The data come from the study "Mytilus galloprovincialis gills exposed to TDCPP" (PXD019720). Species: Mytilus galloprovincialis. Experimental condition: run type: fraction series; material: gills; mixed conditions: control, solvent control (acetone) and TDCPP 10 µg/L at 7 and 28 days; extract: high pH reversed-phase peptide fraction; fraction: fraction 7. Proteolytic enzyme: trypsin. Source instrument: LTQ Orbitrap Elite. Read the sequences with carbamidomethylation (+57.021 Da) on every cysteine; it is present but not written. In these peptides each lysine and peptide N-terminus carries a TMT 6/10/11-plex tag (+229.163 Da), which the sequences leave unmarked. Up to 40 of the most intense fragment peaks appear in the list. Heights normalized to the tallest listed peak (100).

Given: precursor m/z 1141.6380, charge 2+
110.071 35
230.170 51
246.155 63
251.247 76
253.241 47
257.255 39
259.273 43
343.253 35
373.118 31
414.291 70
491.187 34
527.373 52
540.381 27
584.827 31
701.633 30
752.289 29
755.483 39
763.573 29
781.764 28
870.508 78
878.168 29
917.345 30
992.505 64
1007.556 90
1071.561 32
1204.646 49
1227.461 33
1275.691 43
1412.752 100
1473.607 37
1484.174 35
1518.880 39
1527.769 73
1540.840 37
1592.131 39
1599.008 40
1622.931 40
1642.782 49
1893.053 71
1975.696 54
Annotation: 246.155 (y2 +AR) | 992.505 (y10) | 1275.691 (y13 +VAL) | 1412.752 (y14 +H) | 1527.769 (y15 +D) | 1642.782 (y16 +D) | 343.253 (b1 +I) | 414.291 (b2 +A) | 527.373 (b3 +L) | 755.483 (b5 +LD) | 870.508 (b6 +D) | 1007.556 (b7 +H) | 110.071 (imm H) | 230.170 (whole tag)
Matches:
#1 IALLDDHVALAFAGLTADAR 90%
PTMs: only the fixed ones | Molecular formula: C100[13C]4H169N26[15N]O30 | Theoretical neutral mass: 2281.2633 Da | Precursor mass error: -0.8 ppm | Cleavages seen: 9 of 19 | Measured neutral mass: 2281.261 Da | Residues the ladder does not order: V8-L10, A11-D18, A19-R20